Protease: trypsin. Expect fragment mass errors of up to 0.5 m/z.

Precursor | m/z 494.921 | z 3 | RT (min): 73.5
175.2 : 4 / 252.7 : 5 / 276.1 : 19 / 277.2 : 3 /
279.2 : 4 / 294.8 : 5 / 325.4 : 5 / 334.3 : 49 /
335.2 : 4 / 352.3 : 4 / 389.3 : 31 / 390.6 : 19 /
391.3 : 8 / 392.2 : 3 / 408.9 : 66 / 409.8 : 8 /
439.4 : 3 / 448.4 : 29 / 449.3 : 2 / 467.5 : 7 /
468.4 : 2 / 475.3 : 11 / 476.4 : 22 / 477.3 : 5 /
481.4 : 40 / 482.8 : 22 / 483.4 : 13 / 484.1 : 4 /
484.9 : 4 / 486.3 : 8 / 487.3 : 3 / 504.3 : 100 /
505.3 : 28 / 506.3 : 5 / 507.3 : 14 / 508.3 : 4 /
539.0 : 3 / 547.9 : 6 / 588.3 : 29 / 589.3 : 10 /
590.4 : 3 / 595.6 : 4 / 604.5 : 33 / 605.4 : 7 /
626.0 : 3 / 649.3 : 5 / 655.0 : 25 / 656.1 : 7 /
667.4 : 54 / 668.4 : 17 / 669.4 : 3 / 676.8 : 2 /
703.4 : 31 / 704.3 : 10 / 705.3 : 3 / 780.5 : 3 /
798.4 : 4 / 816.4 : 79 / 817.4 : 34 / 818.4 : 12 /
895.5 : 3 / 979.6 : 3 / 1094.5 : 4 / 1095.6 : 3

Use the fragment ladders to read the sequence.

In neutral form, the 3+ precursor at m/z 494.921 has a mass of 1481.741 Da.

y series, read from the C-terminus, beginning at water plus a proton (19.018):
y1 175.2: +156.2 = R
y2 276.1: +100.9 = T
y3 389.3: +113.2 = L/I
y4 504.3: +115.0 = D
y5 667.4: +163.1 = Y
y6 780.5: +113.1 = L/I
y7 895.5: +115.0 = D
Going from the last y ion to the whole peptide (MH+): 587.2 = a stretch of undetermined residues

b ions read from the N-terminal end; the starting point is a proton (1.007):
b? 475.3: +474.3 = a stretch of undetermined residues
b? 588.3: +113.0 = L/I
b? 703.4: +115.1 = D
b? 816.4: +113.0 = L/I
b? 979.6: +163.2 = Y
b? 1094.5: +114.9 = D
Interval from the last b ion to the full peptide (MH+ less H2O): 370.2 = a stretch of undetermined residues

These singly charged ions give only part of the sequence: [474.3]LDLYDLTR. L stands for leucine or isoleucine, which have the same mass.

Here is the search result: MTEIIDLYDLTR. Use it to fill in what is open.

474.3 Da is MTEI, whose residues add up to 474.215.
The peptide's calculated mass is 1481.744 Da.

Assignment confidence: 99%
Interpreted peaks:
y1 175.2
y4^2 252.7
y2 276.1
y5^2 or a3 334.3
b6^2 352.3
y3 389.3
y6^2 390.6
b7^2 408.9
y7^2 448.4
b4 475.3
b8-H2O^2 481.4
y4-H2O 486.3
y4 504.3
y4+i 505.3
b9^2 547.9
b5 588.3
b5+i 589.3
b10^2 604.5
y10^2 626.0
y5-H2O 649.3
b11^2 655.0
y5 667.4
y5+i 668.4
b6 703.4
b6+i 704.3
y6 780.5
b7-H2O 798.4
b7 816.4
b7+i 817.4
y7 895.5
b8 979.6
b9 1094.5
b9+i 1095.6